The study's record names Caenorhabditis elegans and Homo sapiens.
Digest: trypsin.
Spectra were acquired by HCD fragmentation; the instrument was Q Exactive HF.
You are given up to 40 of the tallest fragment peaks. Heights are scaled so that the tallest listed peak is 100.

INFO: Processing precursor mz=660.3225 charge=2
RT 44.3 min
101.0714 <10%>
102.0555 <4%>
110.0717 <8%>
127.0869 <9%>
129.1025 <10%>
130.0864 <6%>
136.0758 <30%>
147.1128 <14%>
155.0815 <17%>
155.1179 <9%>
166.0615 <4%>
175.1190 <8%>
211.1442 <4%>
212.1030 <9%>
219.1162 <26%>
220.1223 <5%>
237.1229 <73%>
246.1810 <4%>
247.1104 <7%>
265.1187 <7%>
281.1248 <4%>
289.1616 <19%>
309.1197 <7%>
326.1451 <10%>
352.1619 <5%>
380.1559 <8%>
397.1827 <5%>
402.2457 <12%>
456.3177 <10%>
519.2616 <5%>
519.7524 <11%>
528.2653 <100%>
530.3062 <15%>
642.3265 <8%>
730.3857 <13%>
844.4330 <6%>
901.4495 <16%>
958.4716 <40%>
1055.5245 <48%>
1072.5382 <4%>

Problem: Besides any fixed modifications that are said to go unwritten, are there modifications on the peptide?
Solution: The answer is no.

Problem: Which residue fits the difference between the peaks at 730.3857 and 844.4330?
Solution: The peaks are 114.0473 apart, matching asparagine (N) with residue mass 114.0429.

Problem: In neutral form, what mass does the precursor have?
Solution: M = (m/z − 1.00728) × 2 = 1318.630 Da.

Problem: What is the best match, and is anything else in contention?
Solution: TYPGGNAEQIGGR
Confidence: 99%
Not ruled out: -

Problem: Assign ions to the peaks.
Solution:
101.0714: Imm-Q
102.0555: Imm-E
127.0869: internal PG-CO
136.0758: Imm-Y
155.0815: internal PG
175.1190: y1
212.1030: internal PGG
237.1229: a2
247.1104: b2-H2O
265.1187: b2
289.1616: y3
326.1451: internal PGGN
397.1827: internal PGGNA
402.2457: y4
519.2616: y11-H2O++
519.7524: y11-NH3++
528.2653: y11++
530.3062: y5
642.3265: y6-NH3
730.3857: y7
844.4330: y8
901.4495: y9
958.4716: y10
1055.5245: y11

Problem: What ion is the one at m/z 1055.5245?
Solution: Ion y11 is the peak at m/z 1055.5245: the last 11 residues (PGGNAEQIGGR), charge 1+.

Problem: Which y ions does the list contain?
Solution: y1, y3, y4, y5, y7, y8, y9, y10 and y11.

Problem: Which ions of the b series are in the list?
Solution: b2.

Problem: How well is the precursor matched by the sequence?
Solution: Error +2.9 ppm vs. calculated m/z 660.3206.